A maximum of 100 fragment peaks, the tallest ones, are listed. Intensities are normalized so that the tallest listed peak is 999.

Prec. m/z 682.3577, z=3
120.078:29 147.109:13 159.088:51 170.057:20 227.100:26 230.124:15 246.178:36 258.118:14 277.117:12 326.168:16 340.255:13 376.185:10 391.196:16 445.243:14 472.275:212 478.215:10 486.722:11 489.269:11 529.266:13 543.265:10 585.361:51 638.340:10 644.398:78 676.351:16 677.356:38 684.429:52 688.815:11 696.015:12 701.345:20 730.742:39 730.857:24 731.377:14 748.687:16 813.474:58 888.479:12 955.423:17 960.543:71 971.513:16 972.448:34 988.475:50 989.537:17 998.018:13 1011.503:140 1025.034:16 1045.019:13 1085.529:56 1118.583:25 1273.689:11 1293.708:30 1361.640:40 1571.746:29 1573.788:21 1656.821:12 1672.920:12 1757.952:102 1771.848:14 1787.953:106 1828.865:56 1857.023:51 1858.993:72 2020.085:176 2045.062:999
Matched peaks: 246.178 = y2 | 376.185 = internal FEV | 472.275 = y4 | 478.215 = b8-NH3 2+ | 486.722 = b8 2+ | 489.269 = internal IFEV | 543.265 = b9 2+ | 585.361 = y5 | 676.351 = precursor-H2O 3+ | 684.429 = y6 | 730.857 = b12 2+ | 813.474 = y7 | 955.423 = b8-NH3 | 960.543 = y8 | 972.448 = b8 | 1085.529 = b9 | 1361.640 = b11 | 1573.788 = b13 | 1672.920 = y14 | 1787.953 = y15 | 1858.993 = y16 | 2045.062 = precursor
ID: WADNLDKEIFEVIPEVK
Certainty: very strong, 99%
Mods: none
Theoretical neutral mass: 2044.0517 Da
Mass error: -0.2 ppm
Explained intensity: 60%
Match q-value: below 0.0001

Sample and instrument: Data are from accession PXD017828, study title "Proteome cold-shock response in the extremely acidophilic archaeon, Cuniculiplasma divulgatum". The material is from Cuniculiplasma divulgatum. The sample: strain: S5 (JCM 30642T); material: cells; medium: modified DSMZ medium 88. The protein sample was treated with trypsin for digestion.